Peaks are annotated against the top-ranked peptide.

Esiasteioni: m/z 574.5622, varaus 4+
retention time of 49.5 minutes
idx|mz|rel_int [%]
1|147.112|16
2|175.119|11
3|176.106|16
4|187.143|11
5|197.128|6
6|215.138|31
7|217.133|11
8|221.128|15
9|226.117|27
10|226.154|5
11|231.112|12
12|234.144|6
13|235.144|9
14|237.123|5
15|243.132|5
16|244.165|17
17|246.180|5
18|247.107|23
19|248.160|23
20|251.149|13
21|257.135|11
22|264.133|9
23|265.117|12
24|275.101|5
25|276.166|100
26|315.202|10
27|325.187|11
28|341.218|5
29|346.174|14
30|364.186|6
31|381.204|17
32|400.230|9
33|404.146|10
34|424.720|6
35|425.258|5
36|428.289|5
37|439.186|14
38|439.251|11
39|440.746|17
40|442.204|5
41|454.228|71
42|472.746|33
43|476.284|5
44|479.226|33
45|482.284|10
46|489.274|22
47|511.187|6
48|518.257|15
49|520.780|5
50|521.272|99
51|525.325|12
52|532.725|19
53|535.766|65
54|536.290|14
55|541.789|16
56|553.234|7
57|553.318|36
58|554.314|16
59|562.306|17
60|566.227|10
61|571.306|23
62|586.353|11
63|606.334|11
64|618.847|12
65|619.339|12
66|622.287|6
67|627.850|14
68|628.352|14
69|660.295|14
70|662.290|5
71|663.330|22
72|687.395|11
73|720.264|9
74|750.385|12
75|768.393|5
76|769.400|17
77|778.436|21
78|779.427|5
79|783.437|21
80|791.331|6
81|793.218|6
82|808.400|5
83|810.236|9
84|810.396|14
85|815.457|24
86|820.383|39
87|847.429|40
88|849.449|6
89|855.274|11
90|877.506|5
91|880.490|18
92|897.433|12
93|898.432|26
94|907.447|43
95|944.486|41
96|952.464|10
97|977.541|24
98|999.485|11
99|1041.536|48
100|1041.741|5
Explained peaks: 147.112 y1; 257.135 b2; 325.187 int(PQV); 346.174 int(VYT-H2O); 364.186 int(VYT); 381.204 b10 3+; 439.251 b8 2+; 440.746 y8-CH4SO 2+; 472.746 y8 2+; 482.284 b4; 489.274 y9-CH4SO 2+; 520.780 b9 2+; 521.272 y9 2+; 525.325 a5; 536.290 b5-NH3; 553.318 b5; 562.306 b10-H2O 2+; 571.306 b10 2+; 618.847 b11-H2O 2+; 619.339 b11-NH3 2+; 622.287 y5; 627.850 b11 2+; 628.352 b11 2+ isotope; 750.385 y6; 778.436 b7; 783.437 y7-CH4SO; 847.429 y7; 877.506 b8; 880.490 y8-CH4SO; 944.486 y8; 977.541 y9-CH4SO; 1041.536 y9
Peptide: [Carbamyl]-GRPKAPQVYTIPPPKEQM[Oxidation]AK 0.80

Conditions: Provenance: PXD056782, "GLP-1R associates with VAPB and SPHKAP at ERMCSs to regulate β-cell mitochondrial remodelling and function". Source organism: Rattus norvegicus. The sample: material: beta cell line (insulinoma cells); extract: anti-FLAG co-immunoprecipitate, on-bead tryptic digest. Proteins were cut into peptides with trypsin. Mass spectrometer Q Exactive, fragmentation HCD.